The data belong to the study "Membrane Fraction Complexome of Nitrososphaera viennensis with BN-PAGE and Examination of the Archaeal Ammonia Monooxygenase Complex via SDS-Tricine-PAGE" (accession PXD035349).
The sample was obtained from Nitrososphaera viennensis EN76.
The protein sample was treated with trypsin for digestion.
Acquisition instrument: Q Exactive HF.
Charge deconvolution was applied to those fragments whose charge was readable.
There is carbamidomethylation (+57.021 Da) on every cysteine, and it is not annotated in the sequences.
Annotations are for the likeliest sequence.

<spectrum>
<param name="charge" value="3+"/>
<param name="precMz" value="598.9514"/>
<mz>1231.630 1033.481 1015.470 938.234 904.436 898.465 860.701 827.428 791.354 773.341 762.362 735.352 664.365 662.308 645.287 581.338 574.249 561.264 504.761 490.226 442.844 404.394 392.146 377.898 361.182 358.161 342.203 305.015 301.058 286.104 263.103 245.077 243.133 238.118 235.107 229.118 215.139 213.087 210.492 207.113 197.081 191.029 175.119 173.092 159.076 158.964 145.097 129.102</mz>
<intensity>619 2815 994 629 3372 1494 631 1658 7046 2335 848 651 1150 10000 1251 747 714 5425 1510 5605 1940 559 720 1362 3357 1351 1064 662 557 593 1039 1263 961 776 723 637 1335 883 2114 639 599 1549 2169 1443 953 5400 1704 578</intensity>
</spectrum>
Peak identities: y(1) +R at 175.119; y(3) +GE at 361.182; y(4) +E at 490.226; y(5) +A at 561.264; y(6) +T at 662.308; y(7) +E at 791.354; y(8) +I at 904.436; y(9) +E at 1033.481; b(2) +AS at 159.076; b(7) at 762.362; y(7)-18 at 773.341; y(9)-18 at 1015.470; b(6)-18 at 645.287; int TA-28 at 145.097; int TA at 173.092; int SF-28 at 207.113; int EL-28 at 215.139; int VE at 229.118; int SF at 235.107; int EL at 243.133; int DE at 245.077; int FD at 263.103; int ELV at 342.203; int DEL at 358.161; int FDE at 392.146
Ranked matches: {"ASFDELVEIETAEGER": 0.99}
Formula: C76H119N19O31
Precursor error: +0.2 ppm
Intensity explained: 68%
Cleavages seen: 9 of 15
Protein: A-type ATP synthase subunit B (atpB, A0A060HSU8)
Order not shown by the fragments: A1-S2, F3-V7, G14-E15